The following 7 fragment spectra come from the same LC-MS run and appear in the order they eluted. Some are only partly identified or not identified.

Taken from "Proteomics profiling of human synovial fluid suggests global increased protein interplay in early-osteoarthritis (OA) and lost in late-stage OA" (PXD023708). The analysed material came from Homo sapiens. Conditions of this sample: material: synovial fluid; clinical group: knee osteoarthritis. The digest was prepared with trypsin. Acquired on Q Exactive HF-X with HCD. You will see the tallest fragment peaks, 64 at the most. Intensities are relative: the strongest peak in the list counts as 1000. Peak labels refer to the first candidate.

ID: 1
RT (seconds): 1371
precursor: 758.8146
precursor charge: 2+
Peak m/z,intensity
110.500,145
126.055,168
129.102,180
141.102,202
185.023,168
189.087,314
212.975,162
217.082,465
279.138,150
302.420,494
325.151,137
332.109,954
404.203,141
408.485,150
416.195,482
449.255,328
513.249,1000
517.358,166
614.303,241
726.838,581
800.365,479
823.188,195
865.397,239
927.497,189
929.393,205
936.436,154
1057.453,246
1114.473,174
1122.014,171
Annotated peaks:
513.25 y4
332.11 b3
416.20 y3
800.37 y7
217.08 b2
189.09 a2
1057.45 y10
614.30 y5
929.39 y8
1114.47 y11
936.44 y9-CH4SO
279.14 y2
Possible sequences:
1) SEDAGGAEGETPHM[Oxidation]L	almost certain, 98%
Species: Homo sapiens
Residues whose order the peaks leave open: S1-E2, G6-A7, G9-E10, M14-L15

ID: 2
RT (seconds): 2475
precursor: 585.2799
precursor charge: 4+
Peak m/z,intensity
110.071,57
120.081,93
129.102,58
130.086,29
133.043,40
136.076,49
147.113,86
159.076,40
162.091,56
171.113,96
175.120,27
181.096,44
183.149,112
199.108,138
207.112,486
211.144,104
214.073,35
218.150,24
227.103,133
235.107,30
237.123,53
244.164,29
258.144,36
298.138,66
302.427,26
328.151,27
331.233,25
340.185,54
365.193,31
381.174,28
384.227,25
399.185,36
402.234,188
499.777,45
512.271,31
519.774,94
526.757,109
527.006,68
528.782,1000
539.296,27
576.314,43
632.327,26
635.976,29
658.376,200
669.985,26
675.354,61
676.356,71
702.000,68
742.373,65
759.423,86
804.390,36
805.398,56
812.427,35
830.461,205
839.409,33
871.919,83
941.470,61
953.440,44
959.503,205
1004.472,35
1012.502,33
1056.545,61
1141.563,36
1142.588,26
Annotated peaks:
207.11 a2
402.23 y4
526.76 y17^4+
120.08 Imm-F
147.11 y1
871.92 y14^2+
702.00 y17^3+
527.01 y17^4+ isotope
941.47 y8
129.10 y1-H2O
110.07 Imm-H
136.08 Imm-Y
953.44 y15^2+
133.04 Imm-C(cam)
1141.56 y10
235.11 b2
130.09 y1-NH3
635.98 y15^3+
539.30 y5
384.23 y4-H2O
Possible sequences:
1) SFPTYC[Carbamidomethyl]QQK[Carbamidomethyl]SLEC[Carbamidomethyl]LHPGTK	less likely, 35%

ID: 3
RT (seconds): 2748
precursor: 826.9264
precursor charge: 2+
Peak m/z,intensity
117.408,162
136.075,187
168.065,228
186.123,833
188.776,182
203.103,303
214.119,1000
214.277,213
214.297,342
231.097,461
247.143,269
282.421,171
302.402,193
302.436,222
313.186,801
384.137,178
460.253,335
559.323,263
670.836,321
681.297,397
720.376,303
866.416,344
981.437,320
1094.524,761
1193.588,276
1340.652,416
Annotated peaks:
214.12 b2
186.12 a2
313.19 b3
1094.52 y10
1340.65 y12
681.30 y7
866.42 y8
460.25 b4
670.84 y12^2+
981.44 y9
720.38 y13^2+
1193.59 y11
247.14 VF internal
559.32 b5
Possible sequences:
1) NVVFVIDK[Carbamidomethyl]SGSMSGR	more likely than not, 75%

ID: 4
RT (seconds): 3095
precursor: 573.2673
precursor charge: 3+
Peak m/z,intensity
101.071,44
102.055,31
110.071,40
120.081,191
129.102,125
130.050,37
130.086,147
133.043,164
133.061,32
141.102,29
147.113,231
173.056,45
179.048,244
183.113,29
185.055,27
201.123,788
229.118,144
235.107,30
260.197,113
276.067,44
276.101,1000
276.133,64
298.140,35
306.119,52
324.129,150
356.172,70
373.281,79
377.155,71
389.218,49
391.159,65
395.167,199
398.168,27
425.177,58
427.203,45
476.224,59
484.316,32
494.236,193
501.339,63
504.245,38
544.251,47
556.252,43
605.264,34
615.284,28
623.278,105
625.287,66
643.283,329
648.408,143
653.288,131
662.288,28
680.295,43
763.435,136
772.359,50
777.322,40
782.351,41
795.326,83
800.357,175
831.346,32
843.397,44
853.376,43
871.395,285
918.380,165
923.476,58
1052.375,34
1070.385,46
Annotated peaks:
147.11 y1
395.17 b3
494.24 b4
120.08 Imm-F
133.04 Imm-C(cam)
324.13 b2
130.09 y1-NH3
648.41 y5
763.44 y6
129.10 y1-H2O
260.20 y2
623.28 b5
795.33 b7
373.28 y3
377.16 b3-H2O
391.16 DFQ internal
501.34 y4
476.22 b4-H2O
306.12 b2-H2O
389.22 FQL internal
1070.39 b9
101.07 Imm-Q
680.30 b6
777.32 b7-H2O
110.07 Imm-H
504.25 DFQL internal
605.26 b5-H2O
1052.38 b9-H2O
484.32 y4-NH3
102.06 a1
662.29 b6-H2O
398.17 b7^2+
Possible sequences:
1) EH[Carbamidomethyl]AVEGDC[Carbamidomethyl]DFQLLK	about even, 50%
2) [Carbamidomethyl]-EHAVEGDC[Carbamidomethyl]DFQLLK	less likely, 15%
3) E[Carbamidomethyl]HAVEGDC[Carbamidomethyl]DFQLLK	less likely, 5%
The fragments leave the site open.

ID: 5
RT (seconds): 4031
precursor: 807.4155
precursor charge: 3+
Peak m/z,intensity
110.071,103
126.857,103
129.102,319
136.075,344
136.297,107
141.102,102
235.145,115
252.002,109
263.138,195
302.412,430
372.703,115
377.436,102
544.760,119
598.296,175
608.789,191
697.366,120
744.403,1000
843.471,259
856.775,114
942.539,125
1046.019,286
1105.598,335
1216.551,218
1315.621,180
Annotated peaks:
744.40 y5
136.08 Imm-Y
1105.60 y8
129.10 y1-H2O
843.47 y6
1216.55 b11
263.14 VY internal
608.79 b11^2+
1315.62 b12
598.30 PWEK[Carbamidomethyl] internal
942.54 y7
235.15 VY-CO internal
372.70 y5^2+
141.10 b3-H2O^2+
Possible sequences:
1) KLGQSLDC[Carbamidomethyl]NAEVYVVPWEK[Carbamidomethyl]K	less likely, 35%

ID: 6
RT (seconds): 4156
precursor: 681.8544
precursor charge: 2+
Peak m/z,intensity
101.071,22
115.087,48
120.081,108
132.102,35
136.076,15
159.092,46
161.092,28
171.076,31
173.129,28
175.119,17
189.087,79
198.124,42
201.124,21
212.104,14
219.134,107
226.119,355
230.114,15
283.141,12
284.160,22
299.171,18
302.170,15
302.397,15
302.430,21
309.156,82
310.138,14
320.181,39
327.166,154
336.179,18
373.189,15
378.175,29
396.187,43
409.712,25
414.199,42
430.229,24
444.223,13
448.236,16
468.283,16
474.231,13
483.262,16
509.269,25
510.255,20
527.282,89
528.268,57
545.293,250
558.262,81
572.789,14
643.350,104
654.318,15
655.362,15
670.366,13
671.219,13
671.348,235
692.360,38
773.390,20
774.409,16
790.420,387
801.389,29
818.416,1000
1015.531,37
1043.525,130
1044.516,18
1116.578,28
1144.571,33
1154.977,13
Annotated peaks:
818.42 b7
790.42 a7
226.12 PQ internal
545.29 y5
671.35 b6
327.17 PQT internal
1043.53 b9
120.08 Imm-F
219.13 y2
643.35 a6
527.28 y5-H2O
309.16 PQT-H2O internal
558.26 b5
189.09 TS internal
528.27 y5-NH3
414.20 PQTS internal
198.12 PQ-CO internal
320.18 y3
692.36 y6
1015.53 a9
132.10 y1
1144.57 b10
171.08 TS-H2O internal
801.39 b7-NH3
161.09 TS-CO internal
1116.58 a10
409.71 b7^2+
430.23 y4-H2O
101.07 Imm-Q
201.12 y2-H2O
299.17 ANL internal
336.18 b6^2+
448.24 y4
654.32 b6-NH3
230.11 QT internal
373.19 b3
302.17 y3-H2O
212.10 QT-H2O internal
572.79 b10^2+
444.22 b4
474.23 FPQT internal
Possible sequences:
1) RDTANLFPQTSL	almost certain, 99%
Species: Homo sapiens
Residues whose order the peaks leave open: R1-T3

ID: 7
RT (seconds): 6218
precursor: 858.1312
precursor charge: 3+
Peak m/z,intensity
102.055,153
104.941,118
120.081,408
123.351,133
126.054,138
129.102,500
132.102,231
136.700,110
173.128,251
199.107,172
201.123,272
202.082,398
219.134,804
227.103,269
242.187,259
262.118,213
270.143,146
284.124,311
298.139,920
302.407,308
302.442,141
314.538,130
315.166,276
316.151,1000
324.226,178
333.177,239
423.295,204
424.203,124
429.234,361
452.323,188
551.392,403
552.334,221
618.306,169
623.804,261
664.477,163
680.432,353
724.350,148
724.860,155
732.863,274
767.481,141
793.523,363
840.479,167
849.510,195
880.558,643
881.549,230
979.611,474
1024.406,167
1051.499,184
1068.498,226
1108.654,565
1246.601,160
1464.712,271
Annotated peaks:
316.15 b3
298.14 b3-H2O
219.13 y2
880.56 b8
1108.65 b10
979.61 b9
120.08 Imm-F
202.08 NS internal
429.23 b4
284.12 PEG internal
315.17 y3-H2O
732.86 y13^2+
201.12 y2-H2O
1464.71 y13
227.10 EP internal
242.19 IK internal
333.18 y3
132.10 y1
262.12 FN internal
423.30 PLLV internal
452.32 IKPL internal
1051.50 y9-NH3
324.23 PLL internal
199.11 EP-CO internal
102.06 Imm-E
724.35 y13-NH3^2+
Possible sequences:
1) DTVIKPLLVEPEGLEKETTFNSL	highly likely, 90%
Species: Homo sapiens
Residues whose order the peaks leave open: D1-V3, K5-L8, P11-F20